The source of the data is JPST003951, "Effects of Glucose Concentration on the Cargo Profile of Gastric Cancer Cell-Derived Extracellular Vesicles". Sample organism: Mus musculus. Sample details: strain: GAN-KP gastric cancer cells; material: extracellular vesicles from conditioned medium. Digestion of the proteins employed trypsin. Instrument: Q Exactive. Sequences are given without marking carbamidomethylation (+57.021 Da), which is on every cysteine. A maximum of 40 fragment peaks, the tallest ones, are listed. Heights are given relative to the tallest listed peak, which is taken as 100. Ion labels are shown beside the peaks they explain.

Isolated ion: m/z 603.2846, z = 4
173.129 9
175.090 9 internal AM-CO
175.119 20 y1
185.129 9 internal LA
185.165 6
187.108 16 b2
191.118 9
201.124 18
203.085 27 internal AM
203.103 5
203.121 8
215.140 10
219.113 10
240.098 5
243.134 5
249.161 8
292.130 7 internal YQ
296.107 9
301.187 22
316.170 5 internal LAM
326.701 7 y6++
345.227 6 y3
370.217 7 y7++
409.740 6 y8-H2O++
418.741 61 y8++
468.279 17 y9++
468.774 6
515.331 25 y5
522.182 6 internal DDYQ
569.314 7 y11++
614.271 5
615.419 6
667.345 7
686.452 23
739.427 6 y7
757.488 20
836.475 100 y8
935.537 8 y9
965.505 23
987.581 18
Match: SVDDYQECYLAMVPSHAVVAR
Probability: 90%
Chemical formula: C104H160N28O34S2
Intensity explained: 60%
Bonds covered: 9 of 20
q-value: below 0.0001
From protein: Serotransferrin (TF, Q29443)
Position in protein: 257-277
Neutral mass: 2409.109 Da
Order not shown by the fragments: S1-V2, D3-L10, A11-M12, A17-V18, V19-A20